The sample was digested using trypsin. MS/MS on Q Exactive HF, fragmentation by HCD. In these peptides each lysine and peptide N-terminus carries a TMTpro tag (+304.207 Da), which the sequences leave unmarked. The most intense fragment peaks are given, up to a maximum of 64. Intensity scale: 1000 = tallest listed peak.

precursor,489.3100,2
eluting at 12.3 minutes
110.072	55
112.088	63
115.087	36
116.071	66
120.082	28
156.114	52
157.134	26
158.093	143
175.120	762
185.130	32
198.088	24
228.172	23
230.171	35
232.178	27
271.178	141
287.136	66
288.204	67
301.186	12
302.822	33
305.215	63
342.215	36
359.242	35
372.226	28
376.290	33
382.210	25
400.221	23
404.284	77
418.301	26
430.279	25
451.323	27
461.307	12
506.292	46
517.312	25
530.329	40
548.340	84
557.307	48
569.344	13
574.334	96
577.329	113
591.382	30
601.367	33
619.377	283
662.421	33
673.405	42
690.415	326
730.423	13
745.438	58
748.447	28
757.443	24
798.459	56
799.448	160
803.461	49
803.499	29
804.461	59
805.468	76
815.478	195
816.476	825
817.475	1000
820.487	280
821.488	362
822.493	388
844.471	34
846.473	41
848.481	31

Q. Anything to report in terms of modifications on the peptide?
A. No modifications to list.

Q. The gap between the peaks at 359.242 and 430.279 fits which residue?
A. The interval measures 71.037 and matches alanine (A), residue mass 71.037.

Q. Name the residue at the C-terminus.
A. R = arginine.

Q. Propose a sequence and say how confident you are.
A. VGSAALR
Match confidence: secure
Not ruled out: none close

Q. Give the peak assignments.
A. 175.120 y(1); 288.204 y(2); 359.242 y(3); 430.279 y(4); 517.312 y(5); 574.334 y(6); 404.284 b(1); 461.307 b(2); 548.340 b(3); 619.377 b(4); 690.415 b(5); 803.499 b(6); 158.093 y(1)-NH3; 271.178 y(2)-NH3; 342.215 y(3)-NH3; 557.307 y(6)-NH3; 530.329 b(3)-H2O; 601.367 b(4)-H2O; 376.290 a(1); 591.382 a(4); 662.421 a(5); 287.136 GSAA internal; 112.088 imm. R-NH3; 305.215 intact tag

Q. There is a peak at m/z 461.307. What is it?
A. m/z 461.307 is identified as b(2), representing the first 2 residues (VG), charge 1+.

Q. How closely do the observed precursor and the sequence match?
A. Calculated m/z 489.3068 implies an error of +6.6 ppm.

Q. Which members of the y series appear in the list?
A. y1, y2, y3, y4, y5 and y6.